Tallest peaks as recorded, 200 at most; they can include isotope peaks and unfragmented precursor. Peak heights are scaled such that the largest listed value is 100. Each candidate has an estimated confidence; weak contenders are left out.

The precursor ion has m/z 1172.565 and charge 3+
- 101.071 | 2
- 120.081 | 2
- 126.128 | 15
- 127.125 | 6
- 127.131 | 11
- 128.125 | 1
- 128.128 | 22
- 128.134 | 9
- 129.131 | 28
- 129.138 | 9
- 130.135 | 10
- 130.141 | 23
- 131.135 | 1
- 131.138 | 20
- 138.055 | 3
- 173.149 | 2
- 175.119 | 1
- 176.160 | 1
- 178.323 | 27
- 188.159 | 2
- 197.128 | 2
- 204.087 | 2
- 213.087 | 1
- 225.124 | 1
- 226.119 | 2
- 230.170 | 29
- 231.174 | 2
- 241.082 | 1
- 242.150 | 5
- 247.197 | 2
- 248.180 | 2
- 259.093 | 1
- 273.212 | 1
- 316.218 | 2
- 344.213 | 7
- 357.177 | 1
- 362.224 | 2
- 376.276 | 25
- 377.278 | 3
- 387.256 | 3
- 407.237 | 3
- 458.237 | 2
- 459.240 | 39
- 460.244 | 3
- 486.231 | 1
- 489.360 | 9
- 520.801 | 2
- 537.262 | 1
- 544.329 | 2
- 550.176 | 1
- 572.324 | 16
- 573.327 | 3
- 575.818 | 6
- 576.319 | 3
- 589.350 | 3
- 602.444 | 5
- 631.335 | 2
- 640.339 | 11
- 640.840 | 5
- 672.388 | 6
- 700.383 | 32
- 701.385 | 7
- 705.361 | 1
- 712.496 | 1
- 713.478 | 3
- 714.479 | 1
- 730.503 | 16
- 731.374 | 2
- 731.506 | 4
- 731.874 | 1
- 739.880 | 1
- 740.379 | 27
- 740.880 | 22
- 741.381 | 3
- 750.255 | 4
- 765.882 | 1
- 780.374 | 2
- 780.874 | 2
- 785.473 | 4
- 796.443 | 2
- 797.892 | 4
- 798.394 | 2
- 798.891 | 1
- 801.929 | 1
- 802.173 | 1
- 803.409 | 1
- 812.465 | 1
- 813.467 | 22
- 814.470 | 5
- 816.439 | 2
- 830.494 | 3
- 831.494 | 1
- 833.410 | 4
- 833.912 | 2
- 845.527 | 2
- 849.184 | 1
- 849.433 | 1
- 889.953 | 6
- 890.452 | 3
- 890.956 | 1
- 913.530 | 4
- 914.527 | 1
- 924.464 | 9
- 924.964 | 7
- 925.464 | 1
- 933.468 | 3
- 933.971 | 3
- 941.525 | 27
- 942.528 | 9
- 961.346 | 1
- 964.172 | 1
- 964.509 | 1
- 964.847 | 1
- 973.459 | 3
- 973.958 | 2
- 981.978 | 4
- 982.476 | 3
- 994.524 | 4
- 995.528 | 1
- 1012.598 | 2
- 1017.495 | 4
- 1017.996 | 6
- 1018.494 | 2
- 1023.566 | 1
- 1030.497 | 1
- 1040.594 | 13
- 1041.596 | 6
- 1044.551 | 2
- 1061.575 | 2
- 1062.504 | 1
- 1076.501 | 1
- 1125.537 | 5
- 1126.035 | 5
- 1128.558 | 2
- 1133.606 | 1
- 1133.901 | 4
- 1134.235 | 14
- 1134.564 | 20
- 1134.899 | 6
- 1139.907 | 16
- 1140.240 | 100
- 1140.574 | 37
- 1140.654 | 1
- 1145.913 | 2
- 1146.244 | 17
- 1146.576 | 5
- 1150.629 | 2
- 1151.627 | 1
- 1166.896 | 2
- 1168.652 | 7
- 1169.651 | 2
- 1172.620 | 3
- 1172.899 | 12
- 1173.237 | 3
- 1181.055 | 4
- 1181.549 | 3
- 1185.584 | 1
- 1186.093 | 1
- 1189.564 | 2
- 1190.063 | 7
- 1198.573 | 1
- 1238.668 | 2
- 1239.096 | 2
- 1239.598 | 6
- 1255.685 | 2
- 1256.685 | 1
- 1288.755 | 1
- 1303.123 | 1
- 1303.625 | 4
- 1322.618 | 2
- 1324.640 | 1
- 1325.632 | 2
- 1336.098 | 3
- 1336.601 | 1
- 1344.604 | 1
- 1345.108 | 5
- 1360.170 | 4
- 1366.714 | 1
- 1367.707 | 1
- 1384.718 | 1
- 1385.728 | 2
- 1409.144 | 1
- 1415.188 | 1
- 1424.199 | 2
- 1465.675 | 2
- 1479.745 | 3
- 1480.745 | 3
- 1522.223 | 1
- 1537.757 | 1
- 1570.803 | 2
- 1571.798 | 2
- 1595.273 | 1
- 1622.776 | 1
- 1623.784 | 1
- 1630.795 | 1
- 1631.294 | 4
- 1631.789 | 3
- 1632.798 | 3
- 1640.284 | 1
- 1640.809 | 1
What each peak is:
Q immonium: 101.071
reporter: 126.128
reporter: 127.125
reporter: 127.131
reporter: 128.125
reporter: 128.128
reporter: 128.134
reporter: 129.131
reporter: 129.138
reporter: 130.135
reporter: 130.141
reporter: 131.135
reporter: 131.138
intact tag: 230.170
intact tag isotope: 231.174
int EE-H2O: 241.082
int LQ: 242.150
int EE: 259.093
a_1: 316.218
b_1: 344.213
int DLQ: 357.177
y_1: 376.276
y_1 isotope: 377.278
b_2: 459.240
b_2 isotope: 460.244
int AEER: 486.231
y_2: 489.360
a_3: 544.329
int ERC[Methylthio]D: 550.176
b_3: 572.324
b_3 isotope: 573.327
y_7^2: 575.818
y_7^2 isotope: 576.319
y_3: 602.444
y_8-H2O^2: 631.335
y_8^2: 640.339
y_8^2 isotope: 640.840
a_4: 672.388
b_4: 700.383
b_4 isotope: 701.385
y_4-H2O: 712.496
y_4-NH3: 713.478
y_4-NH3 isotope: 714.479
y_4: 730.503
y_10-H2O^2: 731.374
y_4 isotope: 731.506
y_10-H2O^2 isotope: 731.874
y_10^2: 740.379
y_10^2 isotope: 740.880
y_10^2 2nd isotope: 741.381
a_5: 785.473
b_5-NH3: 796.443
y_11^2: 797.892
y_11^2 isotope: 798.394
y_11^2 2nd isotope: 798.891
b_5: 813.467
b_5 isotope: 814.470
y_12^2: 833.410
y_12^2 isotope: 833.912
y_5: 845.527
y_13^2: 889.953
y_13^2 isotope: 890.452
y_13^2 2nd isotope: 890.956
a_6: 913.530
a_6 isotope: 914.527
y_14-H3PO4^2: 924.464
y_14-H3PO4^2 isotope: 924.964
y_14-H3PO4^2 2nd isotope: 925.464
b_6: 941.525
b_6 isotope: 942.528
y_14^2: 973.459
y_14^2 isotope: 973.958
y_15-H3PO4^2: 981.978
y_15-H3PO4^2 isotope: 982.476
y_6: 994.524
y_6 isotope: 995.528
a_7: 1012.598
y_16-H3PO4^2: 1017.495
y_16-H3PO4^2 isotope: 1017.996
y_16-H3PO4^2 2nd isotope: 1018.494
b_7-NH3: 1023.566
b_7: 1040.594
b_7 isotope: 1041.596
y_18-H3PO4^2: 1125.537
y_18-H3PO4^2 isotope: 1126.035
y_7-NH3: 1133.606
prec-H3PO4^3: 1139.907
a_8: 1140.654
y_7: 1150.629
y_7 isotope: 1151.627
prec-NH3^3: 1166.896
b_8: 1168.652
b_8 isotope: 1169.651
y_19-H3PO4^2: 1189.564
b_9-NH3: 1238.668
y_20-H3PO4^2: 1239.096
y_20-H3PO4^2 isotope: 1239.598
b_9: 1255.685
b_9 isotope: 1256.685
y_21-H3PO4^2: 1303.123
y_21-H3PO4^2 isotope: 1303.625
b_22-H3PO4^2: 1344.604
b_10-H2O: 1366.714
b_10-NH3: 1367.707
b_10: 1384.718
b_10 isotope: 1385.728
y_10: 1479.745
y_10 isotope: 1480.745
y_25-H3PO4^2: 1537.757
b_12: 1570.803
b_12 isotope: 1571.798
Assignment: [TMT6plex]-NDLQLQVQSEADS[Phospho]LADAEERC[Methylthio]DQLIK[TMT6plex] [99%]
Formula: C137[13C]8H242N37[15N]2O55PS2
Calculated monoisotopic mass: 3514.6727 Da
Share of listed intensity explained: 65%
Bond coverage: 23 of 25
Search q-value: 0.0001
Protein match: Myosin-1 (Myh1, Q5SX40)
Location: 892-917
Neutral mass: 3514.673 Da

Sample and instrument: The sample was prepared from Mus musculus. The peptides result from digestion with trypsin. Note that the instrument was Orbitrap Fusion Lumos.